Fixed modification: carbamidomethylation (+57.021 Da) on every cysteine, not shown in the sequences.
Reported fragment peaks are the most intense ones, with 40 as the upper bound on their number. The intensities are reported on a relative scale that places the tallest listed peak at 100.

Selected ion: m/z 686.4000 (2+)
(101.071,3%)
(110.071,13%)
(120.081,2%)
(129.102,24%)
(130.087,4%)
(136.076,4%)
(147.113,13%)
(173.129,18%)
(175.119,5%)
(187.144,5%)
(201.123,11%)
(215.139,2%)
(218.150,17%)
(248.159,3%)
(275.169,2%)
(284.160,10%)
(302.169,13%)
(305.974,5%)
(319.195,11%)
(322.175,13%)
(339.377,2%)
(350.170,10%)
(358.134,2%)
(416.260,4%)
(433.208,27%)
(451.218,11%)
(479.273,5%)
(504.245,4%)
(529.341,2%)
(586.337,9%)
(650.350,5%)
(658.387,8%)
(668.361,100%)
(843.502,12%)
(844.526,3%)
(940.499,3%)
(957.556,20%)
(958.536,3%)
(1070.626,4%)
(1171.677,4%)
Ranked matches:
  SLTINGKEQLLR, 0.99
Error: -2.0 ppm
Matched intensity: 30%
Species: Homo sapiens
Stretches of unproven order: S1-L2, G6-K7, Q9-L11
Peak identities: 175.119 = y1, 529.341 = y4, 658.387 = y5, 843.502 = y7, 957.556 = y8, 479.273 = y8++, 1070.626 = y9, 1171.677 = y10, 586.337 = y10++, 201.123 = b2, 302.169 = b3, 284.160 = b3-H2O, 173.129 = a2, 101.071 = immonium Q

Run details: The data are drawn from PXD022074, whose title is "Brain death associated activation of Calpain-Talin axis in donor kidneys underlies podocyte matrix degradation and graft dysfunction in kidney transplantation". The sample under study is from Homo sapiens. The proteins were cleaved with trypsin. Acquisition instrument: Q Exactive HF.